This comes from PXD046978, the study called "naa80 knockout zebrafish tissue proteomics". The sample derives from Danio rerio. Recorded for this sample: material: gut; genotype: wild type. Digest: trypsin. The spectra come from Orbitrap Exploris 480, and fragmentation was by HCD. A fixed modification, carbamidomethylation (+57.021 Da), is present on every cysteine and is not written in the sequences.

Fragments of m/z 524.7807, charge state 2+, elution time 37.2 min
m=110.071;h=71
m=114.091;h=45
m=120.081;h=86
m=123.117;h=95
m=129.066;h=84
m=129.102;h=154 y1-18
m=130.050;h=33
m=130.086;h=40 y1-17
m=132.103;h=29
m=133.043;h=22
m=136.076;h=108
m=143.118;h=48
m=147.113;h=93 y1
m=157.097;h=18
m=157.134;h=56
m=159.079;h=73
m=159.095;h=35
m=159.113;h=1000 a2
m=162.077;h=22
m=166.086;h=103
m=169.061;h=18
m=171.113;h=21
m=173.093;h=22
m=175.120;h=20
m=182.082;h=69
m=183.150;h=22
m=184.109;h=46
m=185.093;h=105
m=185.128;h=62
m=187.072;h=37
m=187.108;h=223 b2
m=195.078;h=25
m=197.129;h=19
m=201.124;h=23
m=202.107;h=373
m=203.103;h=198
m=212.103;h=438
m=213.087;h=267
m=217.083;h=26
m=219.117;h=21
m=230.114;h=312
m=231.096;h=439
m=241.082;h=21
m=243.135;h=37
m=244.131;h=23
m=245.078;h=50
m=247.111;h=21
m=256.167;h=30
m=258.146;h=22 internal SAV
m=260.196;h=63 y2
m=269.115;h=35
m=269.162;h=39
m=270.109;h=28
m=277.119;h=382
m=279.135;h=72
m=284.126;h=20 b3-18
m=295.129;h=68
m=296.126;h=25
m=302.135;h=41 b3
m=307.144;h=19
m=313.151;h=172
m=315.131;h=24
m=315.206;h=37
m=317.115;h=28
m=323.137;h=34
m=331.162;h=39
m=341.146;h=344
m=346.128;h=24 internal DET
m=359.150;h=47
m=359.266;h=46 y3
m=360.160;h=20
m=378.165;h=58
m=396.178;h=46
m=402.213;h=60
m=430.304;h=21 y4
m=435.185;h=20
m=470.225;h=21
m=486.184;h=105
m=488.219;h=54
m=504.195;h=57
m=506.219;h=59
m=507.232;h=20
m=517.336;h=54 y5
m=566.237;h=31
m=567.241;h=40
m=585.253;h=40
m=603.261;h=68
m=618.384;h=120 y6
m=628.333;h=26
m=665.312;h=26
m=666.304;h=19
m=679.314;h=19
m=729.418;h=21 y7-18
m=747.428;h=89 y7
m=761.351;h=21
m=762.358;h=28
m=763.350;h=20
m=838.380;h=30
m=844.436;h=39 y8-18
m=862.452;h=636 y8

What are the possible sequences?
  SVDETSAVLK (very high, 99%)

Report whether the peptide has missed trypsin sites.
Missed sites: 0.